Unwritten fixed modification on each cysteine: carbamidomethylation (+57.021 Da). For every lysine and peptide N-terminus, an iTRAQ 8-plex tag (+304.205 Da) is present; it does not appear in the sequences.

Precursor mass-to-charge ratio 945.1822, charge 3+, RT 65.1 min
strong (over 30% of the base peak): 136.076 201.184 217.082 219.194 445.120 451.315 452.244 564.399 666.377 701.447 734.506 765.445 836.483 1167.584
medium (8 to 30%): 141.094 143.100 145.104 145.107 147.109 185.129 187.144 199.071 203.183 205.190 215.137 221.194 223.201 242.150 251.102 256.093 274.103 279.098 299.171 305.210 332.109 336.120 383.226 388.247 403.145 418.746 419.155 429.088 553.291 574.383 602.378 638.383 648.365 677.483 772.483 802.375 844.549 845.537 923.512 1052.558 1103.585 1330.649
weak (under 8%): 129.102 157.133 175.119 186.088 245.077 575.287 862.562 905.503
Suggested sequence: M(ox)TLVASEDYGDTLAAIQGLLK [0.99]
PTMs: oxidation on M1
Theoretical neutral mass: 2832.5404 Da
Share of listed intensity explained: 71%
Backbone bonds with an ion: 14 of 20
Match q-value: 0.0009
Neutral mass: 2832.525 Da
Order taken from the database: G10-I16
Ions assigned: imm Y 136.076 | b4 765.445 | y1 451.315 | b3 666.377 | b5 836.483 | b8 1167.584 | y2 564.399 | b1 452.244 | y4 734.506 | b4-CH4SO 701.447 | internal SE 217.082 | internal SED 332.109 | internal IQG 299.171 | b3-CH4SO 602.378 | b2 553.291 | internal ASED 403.145 | b5-CH4SO 772.483 | internal GDT 274.103 | internal DY-CO 251.102 | internal DYG 336.120 | b8-CH4SO 1103.585 | internal GDT-H2O 256.093 | y5-NH3 845.537 | internal TL-CO 187.144 | b6 923.512 | internal SE-H2O 199.071 | tag ion 305.210 | y3 677.483 | internal TL 215.137 | b7 1052.558 | a3 638.383 | b3-H2O 648.365 | internal DY 279.098 | internal LA 185.129 | internal IQ 242.150 | b9 1330.649 | y5 862.562 | internal LA-CO 157.133 | b6-H2O 905.503 | internal QG 186.088 | internal ED 245.077

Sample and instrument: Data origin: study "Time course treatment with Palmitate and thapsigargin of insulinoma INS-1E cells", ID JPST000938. Source organism: Rattus rattus. Sample conditions: material: INS-1E insulinoma cells; strain: INS-1E. Peptides were produced with trypsin as the protease. Acquired on LTQ Orbitrap Velos with HCD.